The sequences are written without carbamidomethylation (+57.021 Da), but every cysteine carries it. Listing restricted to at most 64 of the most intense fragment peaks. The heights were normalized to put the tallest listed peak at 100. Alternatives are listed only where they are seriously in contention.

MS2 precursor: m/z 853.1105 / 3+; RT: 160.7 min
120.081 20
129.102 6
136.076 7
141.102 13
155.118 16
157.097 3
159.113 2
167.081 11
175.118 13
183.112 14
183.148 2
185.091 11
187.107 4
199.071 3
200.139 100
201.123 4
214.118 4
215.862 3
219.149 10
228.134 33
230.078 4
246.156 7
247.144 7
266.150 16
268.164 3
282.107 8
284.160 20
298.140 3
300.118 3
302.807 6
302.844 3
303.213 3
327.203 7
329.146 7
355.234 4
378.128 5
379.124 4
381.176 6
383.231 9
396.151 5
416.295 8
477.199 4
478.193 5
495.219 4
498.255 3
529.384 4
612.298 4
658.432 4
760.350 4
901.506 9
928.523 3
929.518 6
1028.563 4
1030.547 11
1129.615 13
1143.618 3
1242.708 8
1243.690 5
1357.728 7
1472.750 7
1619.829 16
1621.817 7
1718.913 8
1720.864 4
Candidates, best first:
1. NIVNDPSVVFDDIVENEEILKR (0.99)
Molecular formula: C112H181N29O39 | Theoretical neutral mass: 2556.3071 Da | From protein: ribonucleoside-diphosphate reductase (nrdB, B4EZ32) | Residues: 129-150 | Taxon: Proteus mirabilis | Observed mass: 2556.310 Da
Peak labels: a2 at 200.139; b2 at 228.134; int PSV at 284.160; immonium F at 120.081; y13 at 1619.829; int PSV-H2O at 266.150; y1 at 175.118; y9 at 1129.615; y8 at 1030.547; int PS at 185.091; int PS-H2O at 167.081; int VF-CO at 219.149; y7 at 901.506; int PSVV at 383.231; y14 at 1718.913; int DPS-H2O at 282.107; y10 at 1242.708; y3 at 416.295; y12 at 1472.750; b3 at 327.203; int VND at 329.146; int VF at 247.144; y11 at 1357.728; int FDD at 378.128; y4 at 529.384; int SV at 187.107; int VFDD at 477.199; int ND at 230.078; y5 at 658.432; int VN at 214.118; int PS-CO at 157.097; int DPS at 300.118; y2 at 303.213; int SV-CO at 159.113

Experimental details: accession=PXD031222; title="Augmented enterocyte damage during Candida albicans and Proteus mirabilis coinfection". Species in the dataset: Candida albicans and Proteus mirabilis HI4320. Sample details: strain: HI4320; medium: KBM cell culture medium; treatment: none (unconditioned medium); time: 5 h. Digestion: trypsin. For these measurements the instrument was Q Exactive HF.